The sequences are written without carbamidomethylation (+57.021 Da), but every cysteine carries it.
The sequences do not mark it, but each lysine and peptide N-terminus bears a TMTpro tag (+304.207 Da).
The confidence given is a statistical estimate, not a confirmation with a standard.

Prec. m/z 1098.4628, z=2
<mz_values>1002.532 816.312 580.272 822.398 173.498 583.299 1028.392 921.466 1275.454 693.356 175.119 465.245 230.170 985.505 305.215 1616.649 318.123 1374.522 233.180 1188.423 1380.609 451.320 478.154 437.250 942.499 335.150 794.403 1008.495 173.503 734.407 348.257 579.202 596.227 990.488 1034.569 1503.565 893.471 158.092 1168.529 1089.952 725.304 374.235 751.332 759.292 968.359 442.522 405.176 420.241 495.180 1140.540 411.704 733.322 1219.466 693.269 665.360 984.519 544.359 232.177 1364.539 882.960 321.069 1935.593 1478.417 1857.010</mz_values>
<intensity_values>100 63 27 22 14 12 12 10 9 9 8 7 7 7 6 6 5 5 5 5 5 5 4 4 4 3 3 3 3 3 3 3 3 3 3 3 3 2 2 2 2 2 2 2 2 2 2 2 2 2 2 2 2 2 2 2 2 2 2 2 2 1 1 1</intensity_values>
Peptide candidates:
1. CDLEVSCPDGYTCCR 99%
Modifications: only the fixed ones
Chemical formula: C81[13C]7H139N23[15N]2O32S4
Theoretical neutral mass: 2194.9076 Da
Mass error: +1.6 ppm
Matched intensity: 56%
Bonds covered: 13 of 14
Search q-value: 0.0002
Source protein: Progranulin (Grn, P23785)
Position in protein: 281-295
Taxon: Rattus norvegicus
Order not fixed by the main ion series: P8-D9
Matched peaks: y1 = 175.119, y2 = 335.150, y3 = 495.180, y4 = 596.227, y5 = 759.292, y6 = 816.312, y8 = 1028.392, y9 = 1188.423, y10 = 1275.454, y11 = 1374.522, y12 = 1503.565, y13 = 1616.649, b1 = 465.245, b2 = 580.272, b3 = 693.356, b4 = 822.398, b5 = 921.466, b6 = 1008.495, b7 = 1168.529, b9 = 1380.609, y1-NH3 = 158.092, y2-NH3 = 318.123, y3-NH3 = 478.154, y4-NH3 = 579.202, b6-H2O = 990.488, a1 = 437.250, a3 = 665.360, a4 = 794.403, a5 = 893.471, a7 = 1140.540, precursor-NH3²⁺ = 1089.952, internal CC = 321.069, intact tag = 305.215

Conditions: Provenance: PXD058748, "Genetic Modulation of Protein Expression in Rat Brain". The sample under study is from Rattus norvegicus. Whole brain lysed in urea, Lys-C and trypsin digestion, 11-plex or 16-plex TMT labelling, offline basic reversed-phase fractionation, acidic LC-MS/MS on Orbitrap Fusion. Conditions of this sample: material: whole brain. The protease used was trypsin. Instrument: Orbitrap Fusion; fragmentation: HCD.